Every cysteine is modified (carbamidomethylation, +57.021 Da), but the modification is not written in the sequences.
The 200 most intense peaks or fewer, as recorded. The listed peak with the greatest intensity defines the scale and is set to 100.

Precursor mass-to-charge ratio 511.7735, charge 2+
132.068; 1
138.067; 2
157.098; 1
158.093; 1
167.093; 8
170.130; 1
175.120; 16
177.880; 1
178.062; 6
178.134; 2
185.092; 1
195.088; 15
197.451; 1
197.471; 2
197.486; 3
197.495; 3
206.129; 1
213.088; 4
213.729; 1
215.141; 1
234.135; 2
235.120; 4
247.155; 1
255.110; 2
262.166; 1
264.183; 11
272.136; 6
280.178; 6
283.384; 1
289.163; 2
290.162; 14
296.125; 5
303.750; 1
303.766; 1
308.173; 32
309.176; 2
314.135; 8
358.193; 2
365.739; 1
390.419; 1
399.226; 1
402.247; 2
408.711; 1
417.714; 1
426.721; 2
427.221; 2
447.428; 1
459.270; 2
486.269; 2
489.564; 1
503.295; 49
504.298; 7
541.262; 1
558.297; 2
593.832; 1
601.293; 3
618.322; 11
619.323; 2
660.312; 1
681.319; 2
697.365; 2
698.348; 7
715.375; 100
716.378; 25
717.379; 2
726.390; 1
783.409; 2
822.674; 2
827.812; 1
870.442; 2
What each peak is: 158.093 [y1-NH3], 167.093 [int(GH-CO)], 175.120 [y1], 185.092 [int(PD-CO)], 195.088 [int(GH)], 213.088 [int(PD)], 215.141 [int(TL)], 235.120 [int(HP)], 272.136 [y2-NH3], 280.178 [a3], 289.163 [y2], 290.162 [b3-H2O], 296.125 [int(PDT-H2O)], 308.173 [b3], 309.176 [b3 isotope], 314.135 [int(PDT)], 358.193 [y6 2+], 402.247 [y3], 417.714 [y7-H2O 2+], 426.721 [y7 2+], 427.221 [int(PDTL)], 486.269 [y4-NH3], 503.295 [y4], 504.298 [y4 isotope], 541.262 [int(PDTLN)], 601.293 [y5-NH3], 618.322 [y5], 619.323 [y5 isotope], 697.365 [y6-H2O], 698.348 [y6-NH3], 715.375 [y6], 716.378 [y6 isotope], 717.379 [y6 2nd isotope]
Candidate peptides:
  LGHPDTLNR (0.99)
Cleavages seen: 7 of 8 | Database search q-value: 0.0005 | Protein match: Protein S100-A9 (S100A9, A0A9L0SP56) | Residues: 149-157 | Organism: Equus caballus | Residues whose order the peaks leave open: L1-G2

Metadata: The sample derives from Equus caballus. nanoLC C18 90-min gradient, Q Exactive HF data-dependent top-16 HCD, label-free quantification. Recorded for this sample: material: dental pulp of cheek tooth; extract: guanidine hydrochloride extract. Proteins were digested with trypsin. The peptides were measured on Q Exactive HF.